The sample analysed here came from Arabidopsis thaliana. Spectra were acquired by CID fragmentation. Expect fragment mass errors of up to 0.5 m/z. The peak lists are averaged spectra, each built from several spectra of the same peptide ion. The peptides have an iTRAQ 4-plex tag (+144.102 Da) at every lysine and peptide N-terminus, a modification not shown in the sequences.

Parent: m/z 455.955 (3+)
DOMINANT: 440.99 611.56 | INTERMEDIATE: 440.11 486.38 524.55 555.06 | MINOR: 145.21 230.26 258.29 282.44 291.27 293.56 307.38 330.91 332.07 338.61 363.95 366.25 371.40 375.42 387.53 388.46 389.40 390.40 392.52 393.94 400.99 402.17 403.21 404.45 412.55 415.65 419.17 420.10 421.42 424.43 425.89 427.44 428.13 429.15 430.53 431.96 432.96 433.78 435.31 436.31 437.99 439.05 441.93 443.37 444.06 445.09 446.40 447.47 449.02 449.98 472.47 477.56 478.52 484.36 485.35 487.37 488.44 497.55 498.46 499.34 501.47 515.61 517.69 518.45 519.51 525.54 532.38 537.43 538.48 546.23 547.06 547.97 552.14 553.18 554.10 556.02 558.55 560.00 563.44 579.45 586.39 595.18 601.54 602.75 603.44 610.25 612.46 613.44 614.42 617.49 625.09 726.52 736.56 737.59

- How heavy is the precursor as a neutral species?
  Subtract 1.00728 from the m/z and multiply the result by 3: 1364.843 Da.

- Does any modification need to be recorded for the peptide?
  No, there is none to report.

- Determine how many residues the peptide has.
  The peptide is 8 residues long.

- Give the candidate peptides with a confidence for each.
  1. LIDMSVKK (0.99)

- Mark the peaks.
  b1	258.29
y1	291.27
y5++	440.99
parent-H2O+++	449.98
b3	486.38
b3 isotope	487.37
y6++	498.46
y7++	555.06
y2	563.44

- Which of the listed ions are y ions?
  y1, y2, y5, y6 and y7.

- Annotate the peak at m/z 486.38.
  The annotation at m/z 486.38 is b3, which stands for the first 3 residues (LID), charge 1+.

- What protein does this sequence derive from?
  ATP synthase subunit delta, chloroplastic (ATPD, Q9SSS9), residues 209 to 216.

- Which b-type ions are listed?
  b1 and b3.